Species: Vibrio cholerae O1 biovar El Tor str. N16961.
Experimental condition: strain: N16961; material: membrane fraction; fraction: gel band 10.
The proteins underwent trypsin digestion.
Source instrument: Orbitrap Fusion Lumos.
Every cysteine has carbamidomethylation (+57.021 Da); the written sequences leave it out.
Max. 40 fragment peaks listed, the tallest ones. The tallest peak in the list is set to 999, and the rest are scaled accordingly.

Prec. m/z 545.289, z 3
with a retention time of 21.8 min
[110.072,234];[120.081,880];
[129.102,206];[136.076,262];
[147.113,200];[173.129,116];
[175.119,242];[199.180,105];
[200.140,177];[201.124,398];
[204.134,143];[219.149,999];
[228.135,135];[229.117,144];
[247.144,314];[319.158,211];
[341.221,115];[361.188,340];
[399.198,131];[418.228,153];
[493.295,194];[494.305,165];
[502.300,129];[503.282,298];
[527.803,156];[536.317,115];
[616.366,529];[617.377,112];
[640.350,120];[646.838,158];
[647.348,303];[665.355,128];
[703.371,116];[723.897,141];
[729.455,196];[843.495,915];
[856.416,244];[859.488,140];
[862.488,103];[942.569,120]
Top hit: DLIHSVLSEQLHDK (99%)
Molecular formula: C71H116N20O24; Calculated mass: 1632.8471 Da; Bonds covered: 7 of 13; Source protein: Methyl-accepting chemotaxis protein (VC_1298, Q9KSF8); Neutral mass: 1632.845 Da
Labelled peaks:
- Imm-H, 110.072
- y1-H2O, 129.102
- y1, 147.113
- a2, 201.124
- b2, 229.117
- y3, 399.198
- y5, 640.350
- y11++, 646.838
- b6-H2O, 647.348
- b6, 665.355
- y12++, 703.371
- y7, 856.416